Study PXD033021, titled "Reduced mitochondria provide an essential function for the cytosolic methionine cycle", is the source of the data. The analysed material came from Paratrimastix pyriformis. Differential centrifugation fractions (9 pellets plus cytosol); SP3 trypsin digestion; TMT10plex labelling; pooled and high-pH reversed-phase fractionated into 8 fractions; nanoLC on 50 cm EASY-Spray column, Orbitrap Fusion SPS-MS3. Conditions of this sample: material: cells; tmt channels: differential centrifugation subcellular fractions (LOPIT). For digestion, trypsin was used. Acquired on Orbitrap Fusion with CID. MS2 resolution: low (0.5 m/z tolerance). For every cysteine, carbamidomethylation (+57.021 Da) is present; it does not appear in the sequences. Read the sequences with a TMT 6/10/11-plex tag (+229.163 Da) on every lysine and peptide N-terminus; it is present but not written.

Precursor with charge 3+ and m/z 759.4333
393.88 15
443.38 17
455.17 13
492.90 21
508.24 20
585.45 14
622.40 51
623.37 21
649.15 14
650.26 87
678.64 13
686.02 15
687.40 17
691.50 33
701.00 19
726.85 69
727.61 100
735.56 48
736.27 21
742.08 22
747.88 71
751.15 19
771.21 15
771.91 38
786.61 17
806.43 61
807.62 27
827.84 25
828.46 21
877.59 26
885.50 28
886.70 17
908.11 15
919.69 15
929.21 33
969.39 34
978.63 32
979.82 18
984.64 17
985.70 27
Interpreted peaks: y4 = 508.24, y5 = 622.40, y6 = 735.56, y7 = 806.43, y8 = 877.59, y9 = 978.63, b5 = 687.40, b6 = 786.61, b8 = 984.64, b11^2 = 650.26, b13^2 = 736.27, b14^2 = 771.91, b15^2 = 828.46, b12-H2O^2 = 691.50, b17-H2O^2 = 919.69, b18-H2O^2 = 969.39, b7 or b16^2 = 885.50, y5 iso1 = 623.37, y7 iso1 = 807.62, y9 iso1 = 979.82
Matches: {"TLGSVVVVENATAAINSVFR": "99%"}
Modified residues: only the fixed ones
Calculated mass: 2275.2739 Da
Bonds covered: 9 of 19
Protein match: Hercynylcysteine sulfoxide lyase (PAPYR_1008, A0ABQ8UU57)
Location: 80-99
Species: Paratrimastix pyriformis
Precursor neutral mass: 2275.278 Da